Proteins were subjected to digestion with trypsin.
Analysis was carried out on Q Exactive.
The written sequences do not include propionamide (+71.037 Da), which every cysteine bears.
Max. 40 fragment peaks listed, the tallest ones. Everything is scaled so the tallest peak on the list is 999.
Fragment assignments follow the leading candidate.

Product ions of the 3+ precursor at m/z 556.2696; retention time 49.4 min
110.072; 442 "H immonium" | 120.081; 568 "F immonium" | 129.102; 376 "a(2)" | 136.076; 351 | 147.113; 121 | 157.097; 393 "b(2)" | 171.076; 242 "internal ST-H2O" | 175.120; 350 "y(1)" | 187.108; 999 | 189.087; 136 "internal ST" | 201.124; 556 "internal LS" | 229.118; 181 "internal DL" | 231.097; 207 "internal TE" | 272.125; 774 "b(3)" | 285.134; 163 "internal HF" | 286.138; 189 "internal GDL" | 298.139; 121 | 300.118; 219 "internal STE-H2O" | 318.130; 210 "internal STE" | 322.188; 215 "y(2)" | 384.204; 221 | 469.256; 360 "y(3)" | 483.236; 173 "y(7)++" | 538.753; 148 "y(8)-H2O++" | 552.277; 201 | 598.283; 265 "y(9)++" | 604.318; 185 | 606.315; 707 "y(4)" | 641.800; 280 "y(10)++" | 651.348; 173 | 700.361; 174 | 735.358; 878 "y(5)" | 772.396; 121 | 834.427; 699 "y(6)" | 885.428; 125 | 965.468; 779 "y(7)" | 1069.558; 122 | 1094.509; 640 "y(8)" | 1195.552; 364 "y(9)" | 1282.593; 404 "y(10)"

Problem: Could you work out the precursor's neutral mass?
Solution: 1665.787 Da, i.e. (m/z − 1.00728) × 3.

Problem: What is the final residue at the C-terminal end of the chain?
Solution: R, that is, arginine.

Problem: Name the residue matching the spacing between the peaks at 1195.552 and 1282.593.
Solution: The gap is 87.041, which matches serine (S), residue mass 87.032.

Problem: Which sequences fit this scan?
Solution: VGDLSTEMVEHFFR, probability 99%

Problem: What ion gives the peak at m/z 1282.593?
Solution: The ion observed at m/z 1282.593 is y(10). It represents the last 10 residues (STEMVEHFFR), charge 1+.

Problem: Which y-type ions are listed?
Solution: y1, y2, y3, y4, y5, y6, y7, y8, y9 and y10.